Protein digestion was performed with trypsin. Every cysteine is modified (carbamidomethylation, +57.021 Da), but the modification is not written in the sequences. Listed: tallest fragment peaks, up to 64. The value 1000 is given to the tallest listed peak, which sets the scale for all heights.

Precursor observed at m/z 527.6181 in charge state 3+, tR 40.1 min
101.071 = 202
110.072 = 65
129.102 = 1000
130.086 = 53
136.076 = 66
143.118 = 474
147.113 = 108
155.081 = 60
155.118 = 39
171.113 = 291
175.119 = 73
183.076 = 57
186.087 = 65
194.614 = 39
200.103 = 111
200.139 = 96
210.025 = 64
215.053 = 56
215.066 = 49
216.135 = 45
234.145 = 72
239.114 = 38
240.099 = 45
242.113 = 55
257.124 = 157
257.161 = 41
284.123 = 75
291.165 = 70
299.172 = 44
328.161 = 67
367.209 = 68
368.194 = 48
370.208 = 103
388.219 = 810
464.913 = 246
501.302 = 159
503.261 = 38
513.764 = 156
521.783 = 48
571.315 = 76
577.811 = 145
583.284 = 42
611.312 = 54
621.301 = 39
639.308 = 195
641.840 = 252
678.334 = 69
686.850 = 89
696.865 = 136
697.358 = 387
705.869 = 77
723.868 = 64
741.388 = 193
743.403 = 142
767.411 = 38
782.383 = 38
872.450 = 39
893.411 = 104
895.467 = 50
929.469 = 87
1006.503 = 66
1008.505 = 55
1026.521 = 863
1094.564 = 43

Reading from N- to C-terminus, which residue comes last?
Lysine, symbol K.

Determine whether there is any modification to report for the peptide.
No, none.

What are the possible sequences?
VAQGAKPGEGGQLPGSK - 0.99

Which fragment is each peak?
101.071 -> imm Q | 129.102 -> y(1)-H2O | 130.086 -> y(1)-NH3 | 143.118 -> a(2) | 147.113 -> y(1) | 155.081 -> PG internal | 171.113 -> b(2) | 186.087 -> QG internal | 194.614 -> y(4)²⁺ | 200.103 -> AQ internal | 200.139 -> AK internal | 216.135 -> y(2)-H2O | 234.145 -> y(2) | 242.113 -> PGS internal | 257.124 -> AQG internal | 257.161 -> GAK internal | 284.123 -> PGE internal | 291.165 -> y(3) | 299.172 -> b(3) | 328.161 -> AQGA internal | 370.208 -> y(4)-H2O | 388.219 -> y(4) | 501.302 -> y(5) | 513.764 -> y(11)²⁺ | 577.811 -> y(12)²⁺ | 641.840 -> y(14)²⁺ | 696.865 -> y(15)-H2O²⁺ | 697.358 -> y(15)-NH3²⁺ | 705.869 -> y(15)²⁺ | 741.388 -> y(16)²⁺ | 743.403 -> y(8) | 872.450 -> y(9) | 895.467 -> b(10) | 929.469 -> y(10) | 1008.505 -> y(11)-H2O | 1026.521 -> y(11)

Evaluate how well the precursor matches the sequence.
That is an error of +0.4 ppm, since the calculated m/z is 527.6179.

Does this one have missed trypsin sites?
None.

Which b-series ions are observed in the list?
b2, b3 and b10.